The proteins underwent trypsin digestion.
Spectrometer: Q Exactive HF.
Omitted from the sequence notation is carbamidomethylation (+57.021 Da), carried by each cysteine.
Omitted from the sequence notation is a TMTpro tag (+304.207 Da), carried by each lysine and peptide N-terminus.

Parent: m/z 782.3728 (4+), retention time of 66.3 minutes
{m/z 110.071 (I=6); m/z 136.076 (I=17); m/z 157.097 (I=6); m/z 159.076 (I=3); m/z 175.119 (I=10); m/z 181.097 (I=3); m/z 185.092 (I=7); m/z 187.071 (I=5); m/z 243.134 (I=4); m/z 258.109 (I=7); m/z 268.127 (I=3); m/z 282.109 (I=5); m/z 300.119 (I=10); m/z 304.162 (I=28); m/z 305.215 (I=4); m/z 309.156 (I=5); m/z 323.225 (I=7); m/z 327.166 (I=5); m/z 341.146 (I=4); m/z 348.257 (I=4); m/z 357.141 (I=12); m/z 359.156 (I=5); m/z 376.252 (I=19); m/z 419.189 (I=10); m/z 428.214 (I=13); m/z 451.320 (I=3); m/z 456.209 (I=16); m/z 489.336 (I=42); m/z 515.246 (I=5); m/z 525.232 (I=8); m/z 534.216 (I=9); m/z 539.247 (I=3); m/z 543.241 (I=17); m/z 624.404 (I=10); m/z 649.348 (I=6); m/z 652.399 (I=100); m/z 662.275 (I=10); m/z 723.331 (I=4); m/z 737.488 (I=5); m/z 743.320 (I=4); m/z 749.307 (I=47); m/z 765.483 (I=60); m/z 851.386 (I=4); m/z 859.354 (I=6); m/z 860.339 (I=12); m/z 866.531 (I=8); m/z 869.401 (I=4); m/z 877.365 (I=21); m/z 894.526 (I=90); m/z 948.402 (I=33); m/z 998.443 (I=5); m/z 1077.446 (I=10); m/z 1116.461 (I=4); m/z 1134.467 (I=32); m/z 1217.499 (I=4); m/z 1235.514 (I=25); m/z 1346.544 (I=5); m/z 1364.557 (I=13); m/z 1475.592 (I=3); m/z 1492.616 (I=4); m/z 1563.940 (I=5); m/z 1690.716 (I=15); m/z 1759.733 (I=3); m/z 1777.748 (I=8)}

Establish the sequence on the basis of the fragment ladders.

Precursor m/z 782.3728, charge 4+, neutral mass 3125.462 Da.

The y series goes from the C-terminus, and its starting value is water plus a proton (19.018):
y1 175.119: +156.101 = R
y2 304.162: +129.043 = E
y3 419.189: +115.027 = D
y4 534.216: +115.027 = D
y5 662.275: +128.059 = Q
y6 749.307: +87.032 = S
y7 877.365: +128.058 = Q
y8 948.402: +71.037 = A
y9 1077.446: +129.044 = E
y10 1134.467: +57.021 = G
y11 1235.514: +101.047 = T
y12 1364.557: +129.043 = E
y13 1492.616: +128.059 = Q
y15 1690.716: +198.100 = a gap that could be P + T
y16 1777.748: +87.032 = S
The whole peptide (MH+) lies 1348.72 above the last y ion, matching an open gap

b ladder (N-terminus first), start = proton (1.007):
b1 376.252: +375.245 = A with the terminal +304.21
b2 489.336: +113.084 = L/I
b3 652.399: +163.063 = Y
b4 765.483: +113.084 = L/I
b5 894.526: +129.043 = E

Given the precursor mass, the b ion at 894.526 and the y ion at 1777.748 break bonds that are 455.20 apart: an open gap

Sequence with mass gaps: ALYLE[455.20]S[198.100]QETGEAQSQDDER. Mass does not tell L from I, so L stands for either.

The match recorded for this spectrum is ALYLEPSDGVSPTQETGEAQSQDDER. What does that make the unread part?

PSDGV weighs 455.202, for the gap of 455.20.
PT weighs 198.100, for the gap of 198.100.
Its calculated mass is 3125.460 Da, and the precursor gives 3125.462.

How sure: 99%
Fragment matches: imm. Y (136.076); int(GV) (157.097); int(TG) (159.076); y1 (175.119); int(PS) (185.092); int(GE) (187.071); int(LE) (243.134); int(QE) (258.109); int(PSD-H2O) (282.109); int(PSD) (300.119); y2 (304.162); whole tag (305.215); int(PTQ-H2O) (309.156); int(PTQ) (327.166); int(TQE-H2O) (341.146); a1 (348.257); int(PSDG) (357.141); int(TQE) (359.156); b1 (376.252); y3 (419.189); int(PTQE) (456.209); b2 (489.336); y4 (534.216); int(PSDGVS) (543.241); a3 (624.404); b3 (652.399); y5 (662.275); a4 (737.488); y6 (749.307); b4 (765.483); y7-H2O (859.354); y7-NH3 (860.339); a5 (866.531); y7 (877.365); b5 (894.526); y8 (948.402); y9 (1077.446); y10-H2O (1116.461); y10 (1134.467); y11-H2O (1217.499); y11 (1235.514); y12-H2O (1346.544); y12 (1364.557); y13-NH3 (1475.592); y13 (1492.616); y15 (1690.716); y16-H2O (1759.733); y16 (1777.748)